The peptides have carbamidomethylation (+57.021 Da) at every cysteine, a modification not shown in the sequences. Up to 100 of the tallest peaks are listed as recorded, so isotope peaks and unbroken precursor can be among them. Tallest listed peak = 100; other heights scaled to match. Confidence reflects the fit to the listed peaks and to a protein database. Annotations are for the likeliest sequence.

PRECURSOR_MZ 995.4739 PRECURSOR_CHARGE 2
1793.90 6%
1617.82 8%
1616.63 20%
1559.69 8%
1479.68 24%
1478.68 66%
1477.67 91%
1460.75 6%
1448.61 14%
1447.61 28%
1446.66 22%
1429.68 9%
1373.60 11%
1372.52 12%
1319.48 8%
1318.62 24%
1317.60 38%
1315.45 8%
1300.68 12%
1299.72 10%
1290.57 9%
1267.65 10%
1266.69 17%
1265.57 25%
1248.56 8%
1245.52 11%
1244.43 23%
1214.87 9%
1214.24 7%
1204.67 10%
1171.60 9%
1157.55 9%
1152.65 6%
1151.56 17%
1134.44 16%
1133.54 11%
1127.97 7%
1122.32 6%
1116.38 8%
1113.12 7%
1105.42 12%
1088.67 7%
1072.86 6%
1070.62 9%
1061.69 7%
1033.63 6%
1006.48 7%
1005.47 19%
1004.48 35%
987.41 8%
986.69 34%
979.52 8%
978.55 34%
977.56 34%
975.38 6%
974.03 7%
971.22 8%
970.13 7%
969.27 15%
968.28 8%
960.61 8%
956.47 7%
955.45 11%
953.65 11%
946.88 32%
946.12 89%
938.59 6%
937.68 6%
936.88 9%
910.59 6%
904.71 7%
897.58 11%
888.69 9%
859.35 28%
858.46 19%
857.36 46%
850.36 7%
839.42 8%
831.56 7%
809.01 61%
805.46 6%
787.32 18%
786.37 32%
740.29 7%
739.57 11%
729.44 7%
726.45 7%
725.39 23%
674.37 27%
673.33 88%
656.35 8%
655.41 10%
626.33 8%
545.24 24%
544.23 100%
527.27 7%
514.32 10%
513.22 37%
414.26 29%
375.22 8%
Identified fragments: y5 at 544.23, y6 +E at 673.33, y7 +I at 786.37, y8 +A at 857.36, y9 +F at 1004.48, y10 +F at 1151.56, y11 +N at 1265.57, y13 +PD at 1477.67, y13^2+ at 739.57, y17 at 1793.90, y17^2+ at 897.58, y18^2+ +P at 946.12, b6 at 513.22, b8 +PD at 725.39, b13 at 1317.60, b14 +E at 1446.66, y5-NH3 at 527.27, y9-NH3 at 987.41, y11-NH3 at 1248.56, y13-NH3 at 1460.75, b10-H2O at 968.28, b10-NH3 at 969.27, b11-NH3 at 1116.38, b14-NH3 at 1429.68, a11 at 1105.42, b11 or y10-H2O at 1133.54, precursor-H2O^2+ at 986.69, b6 isotope at 514.32, y5 isotope at 545.24, y6 isotope at 674.37, b8 isotope at 726.45, y7 isotope at 787.32, y8 isotope at 858.46, b10-NH3 isotope at 970.13, y9 isotope at 1005.47, y10 isotope at 1152.65, y11 isotope at 1266.69, b13 isotope at 1318.62, y13 isotope at 1478.68
Interpretation: VPGSGDPDNFFAIEPTNGR
Probability correct: 0.90
Also possible: none in contention
Formula: C87H128N24O30
Calculated monoisotopic mass: 1988.9228 Da
Precursor mass error: +5.2 ppm
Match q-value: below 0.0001
Neutral mass: 1988.933 Da
Order not fixed by the main ion series: G3-D6, P7-D8, P15-R19

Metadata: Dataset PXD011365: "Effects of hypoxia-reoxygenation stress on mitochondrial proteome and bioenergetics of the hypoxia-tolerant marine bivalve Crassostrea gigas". The sample originates from Magallana gigas. Enzyme: trypsin. Fragments were measured at unit resolution, so match them within 0.5 m/z.